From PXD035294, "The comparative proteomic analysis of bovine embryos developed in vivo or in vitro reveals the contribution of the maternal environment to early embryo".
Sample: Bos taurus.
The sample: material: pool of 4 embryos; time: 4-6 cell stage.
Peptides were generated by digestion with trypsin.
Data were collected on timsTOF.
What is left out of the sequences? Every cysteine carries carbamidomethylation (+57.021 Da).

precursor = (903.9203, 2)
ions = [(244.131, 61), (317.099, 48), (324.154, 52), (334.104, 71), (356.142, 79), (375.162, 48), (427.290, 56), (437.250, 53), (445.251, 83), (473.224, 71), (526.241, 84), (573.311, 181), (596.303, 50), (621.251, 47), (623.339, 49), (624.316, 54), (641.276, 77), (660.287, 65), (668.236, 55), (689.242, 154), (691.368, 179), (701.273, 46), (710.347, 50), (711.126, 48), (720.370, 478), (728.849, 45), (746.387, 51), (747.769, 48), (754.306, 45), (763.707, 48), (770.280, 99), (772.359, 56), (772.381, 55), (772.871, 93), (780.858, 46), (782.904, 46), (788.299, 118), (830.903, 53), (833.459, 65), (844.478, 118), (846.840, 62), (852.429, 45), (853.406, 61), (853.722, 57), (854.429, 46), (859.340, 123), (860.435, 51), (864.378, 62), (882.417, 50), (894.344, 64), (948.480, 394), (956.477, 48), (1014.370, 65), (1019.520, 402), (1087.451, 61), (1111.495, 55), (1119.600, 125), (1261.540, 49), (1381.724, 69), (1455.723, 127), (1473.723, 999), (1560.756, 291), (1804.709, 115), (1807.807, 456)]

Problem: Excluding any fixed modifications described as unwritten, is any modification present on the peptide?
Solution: No, none.

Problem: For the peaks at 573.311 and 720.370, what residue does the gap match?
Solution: Measured gap 147.059 versus residue mass 147.068: a match to phenylalanine (F).

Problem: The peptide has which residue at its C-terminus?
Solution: Arginine, R.

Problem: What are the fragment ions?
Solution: 445.251: y4 | 573.311: y5 +Q | 720.370: y6 +F | 833.459: y7 +L | 948.480: y8 +D | 1019.520: y9 +A | 624.316: y11²⁺ +EV | 1473.723: y13 +PE | 1560.756: y14 +S | 334.104: b3 +DMS | 689.242: b6 +PEE | 788.299: b7 +V | 859.340: b8 +A | 1087.451: b10 +DL | 1455.723: y13-H2O | 728.849: y13-NH3²⁺ | 772.381: y14-NH3²⁺ | 356.142: internal PEE | 641.276: internal PEEVAD

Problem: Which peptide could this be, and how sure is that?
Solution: DMSPEEVADLFQAAQR
Assignment confidence: firm, 99%
Also possible: -